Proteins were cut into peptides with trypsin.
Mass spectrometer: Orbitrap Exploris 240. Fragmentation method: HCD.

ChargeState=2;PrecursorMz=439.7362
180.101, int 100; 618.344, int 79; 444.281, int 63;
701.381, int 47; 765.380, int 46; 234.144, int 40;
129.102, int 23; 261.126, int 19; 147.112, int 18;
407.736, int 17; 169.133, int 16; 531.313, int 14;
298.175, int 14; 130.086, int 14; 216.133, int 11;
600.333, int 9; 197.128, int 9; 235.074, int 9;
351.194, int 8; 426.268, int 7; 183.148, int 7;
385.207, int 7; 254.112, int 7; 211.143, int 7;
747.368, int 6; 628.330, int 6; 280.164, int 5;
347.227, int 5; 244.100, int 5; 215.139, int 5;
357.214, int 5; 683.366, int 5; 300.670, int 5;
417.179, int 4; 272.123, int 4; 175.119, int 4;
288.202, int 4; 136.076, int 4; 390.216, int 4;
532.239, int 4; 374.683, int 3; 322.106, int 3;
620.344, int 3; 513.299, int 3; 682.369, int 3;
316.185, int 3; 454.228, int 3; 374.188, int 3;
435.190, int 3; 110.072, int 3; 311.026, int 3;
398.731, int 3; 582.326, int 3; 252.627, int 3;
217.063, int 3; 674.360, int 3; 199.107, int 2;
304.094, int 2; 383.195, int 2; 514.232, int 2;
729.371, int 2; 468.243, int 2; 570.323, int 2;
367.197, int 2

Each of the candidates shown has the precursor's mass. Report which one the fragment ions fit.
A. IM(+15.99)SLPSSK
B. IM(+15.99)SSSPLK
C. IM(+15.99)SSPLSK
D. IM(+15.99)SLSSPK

The answer is IM(+15.99)SSPLSK, option C. Matched b and y fragment ions: 7 for A, 8 for B, 11 for C and 6 for D.

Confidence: very strong
Peak annotations:
147.112,y1
234.144,y2
347.227,y3
444.281,y4
531.313,y5
618.344,y6
765.380,y7
383.195,y7++
261.126,b2
435.190,b4
532.239,b5
129.102,y1-H2O
130.086,y1-NH3
216.133,y2-H2O
426.268,y4-H2O
513.299,y5-H2O
600.333,y6-H2O
300.670,y6-H2O++
701.381,y7-CH4SO
747.368,y7-H2O
351.194,y7-CH4SO++
374.188,y7-H2O++
374.683,y7-NH3++
197.128,b2-CH4SO
417.179,b4-H2O
468.243,b5-CH4SO
514.232,b5-H2O
407.736,precursor-CH4SO++
183.148,internal-PL-CO
211.143,internal-PL
217.063,internal-M(+15.99)S-H2O
235.074,internal-M(+15.99)S
254.112,internal-SSP-H2O
272.123,internal-SSP
280.164,internal-SPL-H2O
298.175,internal-SPL
304.094,internal-M(+15.99)SS-H2O
322.106,internal-M(+15.99)SS
385.207,internal-SSPL